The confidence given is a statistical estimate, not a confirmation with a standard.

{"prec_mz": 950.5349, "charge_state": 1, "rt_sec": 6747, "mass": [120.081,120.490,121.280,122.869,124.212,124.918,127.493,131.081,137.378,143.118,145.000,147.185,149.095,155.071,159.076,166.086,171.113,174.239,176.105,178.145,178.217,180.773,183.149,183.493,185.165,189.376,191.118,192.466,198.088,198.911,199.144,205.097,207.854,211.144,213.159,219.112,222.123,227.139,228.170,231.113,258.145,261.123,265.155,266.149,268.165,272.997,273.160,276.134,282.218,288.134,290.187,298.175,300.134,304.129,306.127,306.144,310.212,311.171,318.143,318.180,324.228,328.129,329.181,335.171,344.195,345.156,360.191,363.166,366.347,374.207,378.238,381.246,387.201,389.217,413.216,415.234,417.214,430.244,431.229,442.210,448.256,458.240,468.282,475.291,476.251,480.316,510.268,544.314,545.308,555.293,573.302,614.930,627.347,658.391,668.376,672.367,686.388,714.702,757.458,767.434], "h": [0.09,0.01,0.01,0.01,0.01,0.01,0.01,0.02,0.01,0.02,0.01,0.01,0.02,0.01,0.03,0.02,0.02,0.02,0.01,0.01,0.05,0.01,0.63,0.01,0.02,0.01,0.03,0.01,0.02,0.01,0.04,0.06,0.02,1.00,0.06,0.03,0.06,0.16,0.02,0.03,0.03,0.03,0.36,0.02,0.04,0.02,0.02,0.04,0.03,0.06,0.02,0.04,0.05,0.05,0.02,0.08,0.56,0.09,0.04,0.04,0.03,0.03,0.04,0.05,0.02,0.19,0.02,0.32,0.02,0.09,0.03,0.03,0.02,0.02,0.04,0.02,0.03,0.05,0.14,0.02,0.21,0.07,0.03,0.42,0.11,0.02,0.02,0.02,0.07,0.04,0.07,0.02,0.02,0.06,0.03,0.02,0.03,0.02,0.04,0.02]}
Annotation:
  166.086 y(1)
  265.155 y(2)
  378.238 y(3)
  475.291 y(4)
  159.076 b(2)
  306.144 b(3)
  363.166 b(4)
  476.251 b(5)
  573.302 b(6)
  686.388 b(7)
  345.156 b(4)-H2O
  458.240 b(5)-H2O
  555.293 b(6)-H2O
  668.376 b(7)-H2O
  131.081 a(2)
  335.171 a(4)
  448.256 a(5)
  545.308 a(6)
  658.391 a(7)
  268.165 int(GLP)
  276.134 int(AFG)
  310.212 int(PIV)
  318.180 int(FGL)
  324.228 int(LPI)
  381.246 int(GLPI)
  389.217 int(AFGL)
  415.234 int(FGLP)
  120.081 imm F
Interpretation: SAFGLPIVF, probability 0.99
Modified residues: none
Chemical formula: C48H71N9O11
Theoretical neutral mass: 949.5273 Da
Mass error: +0.3 ppm
Explained intensity: 45%
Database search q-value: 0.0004
Source protein: Leptin receptor overlapping transcript-like 1 (LEPROTL1, O95214)
Species: Homo sapiens
Neutral mass: 949.528 Da

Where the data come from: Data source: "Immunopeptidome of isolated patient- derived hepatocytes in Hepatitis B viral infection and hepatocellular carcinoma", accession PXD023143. The sample is from Homo sapiens. The experiment did not involve protease digestion of the sample. The instrument in this experiment was Orbitrap Fusion Lumos; ions were fragmented by HCD.